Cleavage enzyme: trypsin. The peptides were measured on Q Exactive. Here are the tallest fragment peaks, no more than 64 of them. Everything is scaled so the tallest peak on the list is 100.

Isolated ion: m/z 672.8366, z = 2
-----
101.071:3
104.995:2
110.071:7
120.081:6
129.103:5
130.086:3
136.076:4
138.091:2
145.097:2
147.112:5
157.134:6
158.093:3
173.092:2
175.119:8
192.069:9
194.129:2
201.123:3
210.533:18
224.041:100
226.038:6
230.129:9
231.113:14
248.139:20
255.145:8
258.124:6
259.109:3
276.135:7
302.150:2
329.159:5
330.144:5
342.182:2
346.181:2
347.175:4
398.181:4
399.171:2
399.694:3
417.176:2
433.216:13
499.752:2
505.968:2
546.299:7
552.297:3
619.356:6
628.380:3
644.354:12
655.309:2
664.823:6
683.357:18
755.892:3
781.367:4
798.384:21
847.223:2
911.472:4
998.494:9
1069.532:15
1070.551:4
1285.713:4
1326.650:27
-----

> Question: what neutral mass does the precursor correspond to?
The value is 1343.659 Da, the product of (m/z − 1.00728) and 2.

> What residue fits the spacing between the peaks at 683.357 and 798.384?
Gap of 115.027 observed, consistent with residue mass 115.027 for aspartate (D).

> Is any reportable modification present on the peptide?
Nope.

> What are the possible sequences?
{"QFASLDHLSNGR": "99%"}

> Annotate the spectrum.
101.071 a(1); 110.071 imm. H; 120.081 imm. F; 158.093 y(1)-NH3; 175.119 y(1); 248.139 a(2); 258.124 b(2)-H2O; 259.109 b(2)-NH3; 276.135 b(2); 329.159 b(3)-H2O; 330.144 b(3)-NH3; 342.182 y(6)++; 346.181 y(3); 347.175 b(3); 399.694 y(7)++; 417.176 b(4)-NH3; 433.216 y(4); 499.752 y(9)++; 546.299 y(5); 683.357 y(6); 781.367 b(7)-H2O; 798.384 y(7); 911.472 y(8); 998.494 y(9); 1069.532 y(10)

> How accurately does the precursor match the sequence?
Theoretical m/z 672.8364; mass error +0.3 ppm.

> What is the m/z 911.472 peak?
Peak at m/z 911.472, assigned y(8): the last 8 residues (LDHLSNGR), charge 1+.

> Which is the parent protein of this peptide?
N-acetyl-S-(2-succino)cysteine monooxygenase (scmK, P54950), residues 110 to 121.